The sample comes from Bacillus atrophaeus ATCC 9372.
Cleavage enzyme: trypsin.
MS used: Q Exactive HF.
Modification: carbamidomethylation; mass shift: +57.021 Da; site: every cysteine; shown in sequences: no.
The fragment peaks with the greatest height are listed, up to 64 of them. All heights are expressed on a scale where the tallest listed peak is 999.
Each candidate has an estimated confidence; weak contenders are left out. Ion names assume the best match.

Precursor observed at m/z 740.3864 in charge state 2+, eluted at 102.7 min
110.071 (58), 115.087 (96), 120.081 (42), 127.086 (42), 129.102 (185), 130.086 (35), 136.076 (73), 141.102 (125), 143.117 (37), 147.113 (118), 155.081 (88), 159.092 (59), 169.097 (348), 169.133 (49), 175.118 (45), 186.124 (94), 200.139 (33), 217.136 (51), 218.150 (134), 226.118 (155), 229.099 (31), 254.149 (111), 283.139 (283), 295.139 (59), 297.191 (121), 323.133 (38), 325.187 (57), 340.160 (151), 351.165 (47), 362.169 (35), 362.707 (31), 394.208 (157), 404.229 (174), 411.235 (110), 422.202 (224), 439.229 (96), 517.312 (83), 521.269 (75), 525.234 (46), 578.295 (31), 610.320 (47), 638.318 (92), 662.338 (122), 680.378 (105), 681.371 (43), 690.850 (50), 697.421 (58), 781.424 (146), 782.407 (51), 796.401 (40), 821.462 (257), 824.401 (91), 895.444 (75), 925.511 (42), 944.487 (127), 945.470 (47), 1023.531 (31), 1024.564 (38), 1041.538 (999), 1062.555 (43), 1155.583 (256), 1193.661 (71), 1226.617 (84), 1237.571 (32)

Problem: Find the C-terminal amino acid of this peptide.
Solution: Lysine, symbol K.

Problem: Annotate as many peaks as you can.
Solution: 147.113 y1 +K, 218.150 y2 +A, 404.229 y3 +W, 517.312 y4 +L, 680.378 y5 +Y, 781.424 y6 +T, 944.487 y7 +Y, 1041.538 y8 +P, 521.269 y8^2+, 1155.583 y9 +N, 578.295 y9^2+, 1226.617 y10 +A, 662.338 y11^2+ +P, 690.850 y12^2+ +G, 254.149 b3 +VGP, 325.187 b4 +A, 439.229 b5 +N, 130.086 y1-NH3, 200.139 y2-H2O, 1023.531 y8-H2O, 422.202 b5-NH3, 129.102 a2, 297.191 a4, 411.235 a5, 127.086 internal GP-CO, 141.102 internal PA-CO, 155.081 internal GP, 169.097 internal PA, 226.118 internal GPA, 283.139 internal PAN, 340.160 internal GPAN, 362.169 internal PYT, 525.234 internal PYTY, 638.318 internal PYTYL, 824.401 internal PYTYLW, 136.076 imm. Y, 159.092 imm. W

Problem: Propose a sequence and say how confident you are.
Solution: VGPANPYTYLWAK
Est. probability: 99%
Likely co-fragmented peptide: KNLIEVPMVGTTIPHEIIGR/3 at m/z 739.75, with 175.118 y1, 697.421 b6, 821.462 y7, 925.511 b8, 1193.661 y11